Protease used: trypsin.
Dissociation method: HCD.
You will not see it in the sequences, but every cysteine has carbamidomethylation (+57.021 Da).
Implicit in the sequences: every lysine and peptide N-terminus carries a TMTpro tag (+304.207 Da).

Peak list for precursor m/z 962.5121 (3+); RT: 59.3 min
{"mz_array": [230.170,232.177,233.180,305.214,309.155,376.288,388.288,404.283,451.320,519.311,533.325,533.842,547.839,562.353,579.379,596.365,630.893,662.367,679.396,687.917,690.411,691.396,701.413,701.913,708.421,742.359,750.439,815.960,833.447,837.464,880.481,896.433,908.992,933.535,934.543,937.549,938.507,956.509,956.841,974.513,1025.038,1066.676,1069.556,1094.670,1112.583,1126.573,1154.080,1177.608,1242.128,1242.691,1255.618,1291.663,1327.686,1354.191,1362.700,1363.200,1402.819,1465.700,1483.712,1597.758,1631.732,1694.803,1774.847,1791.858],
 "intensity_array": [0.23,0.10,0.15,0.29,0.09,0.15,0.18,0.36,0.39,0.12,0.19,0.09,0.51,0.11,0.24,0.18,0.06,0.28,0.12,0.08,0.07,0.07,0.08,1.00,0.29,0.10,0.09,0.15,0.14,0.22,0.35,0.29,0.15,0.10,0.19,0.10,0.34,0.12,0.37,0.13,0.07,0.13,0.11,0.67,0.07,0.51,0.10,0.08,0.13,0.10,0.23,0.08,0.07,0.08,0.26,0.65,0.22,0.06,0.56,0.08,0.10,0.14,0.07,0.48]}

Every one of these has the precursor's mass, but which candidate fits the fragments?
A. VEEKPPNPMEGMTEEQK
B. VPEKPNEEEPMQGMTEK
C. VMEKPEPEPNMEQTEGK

A
For the b and y ions, the match counts are 30 for A, 6 for B and 4 for C.

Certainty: 0.99
Fragment assignments: y(1) (451.320), y(2) (579.379), y(3) (708.421), y(4) (837.464), y(5) (938.507), y(6) (1069.556), y(7) (1126.573), y(8) (1255.618), y(10) (1483.712), y(10)++ (742.359), y(11) (1597.758), y(12) (1694.803), y(13) (1791.858), y(13)++ (896.433), y(14)++ (1112.583), b(1) (404.283), b(2) (533.325), b(3) (662.367), b(4) (1094.670), b(4)++ (547.839), b(5)++ (596.365), b(7) (1402.819), b(7)++ (701.913), b(8)++ (750.439), b(9)++ (815.960), b(10)++ (880.481), b(11)++ (908.992), b(12)++ (974.513), b(13)++ (1025.038), b(15)++ (1154.080), y(2)-NH3 (562.353), y(3)-H2O (690.411), y(3)-NH3 (691.396), y(10)-H2O (1465.700), y(13)-NH3 (1774.847), a(1) (376.288), a(4) (1066.676), precursor-H2O+++ (956.509), precursor-NH3+++ (956.841), int. PPN (309.155), whole tag (305.214)